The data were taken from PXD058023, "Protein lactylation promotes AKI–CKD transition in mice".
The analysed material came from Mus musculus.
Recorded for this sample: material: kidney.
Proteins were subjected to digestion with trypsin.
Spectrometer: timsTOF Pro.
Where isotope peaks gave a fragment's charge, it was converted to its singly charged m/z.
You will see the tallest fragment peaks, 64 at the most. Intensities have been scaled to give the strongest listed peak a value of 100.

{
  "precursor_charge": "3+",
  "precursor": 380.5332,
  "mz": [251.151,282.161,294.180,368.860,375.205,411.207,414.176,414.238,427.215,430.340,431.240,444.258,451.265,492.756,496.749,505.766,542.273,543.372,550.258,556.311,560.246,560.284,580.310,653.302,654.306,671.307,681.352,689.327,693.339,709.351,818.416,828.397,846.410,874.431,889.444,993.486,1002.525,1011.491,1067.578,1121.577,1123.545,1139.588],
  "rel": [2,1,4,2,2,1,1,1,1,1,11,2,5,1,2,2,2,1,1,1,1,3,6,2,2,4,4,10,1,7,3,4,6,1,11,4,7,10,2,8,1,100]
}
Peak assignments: y2 at 294.18, y3 at 431.24, y4 at 560.28, y5 at 689.33, y6 at 889.44, y7 at 1002.53, b2 at 251.15, b3 at 451.27, b4 at 580.31, b5 at 709.35, b6 at 846.41, b7 at 993.49, y4-H2O at 542.27, y7-H2O++ at 492.76, b6-H2O at 828.40, a5 at 681.35, a6 at 818.42, precursor at 1139.59, int. EHF at 414.18
Top hit: HLK(lac)EEHFK, 0.90
Chemical formula: C52H78N14O15
Bonds covered: 7 of 7
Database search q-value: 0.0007
Protein's organism: Mus musculus
Stretches of unproven order: none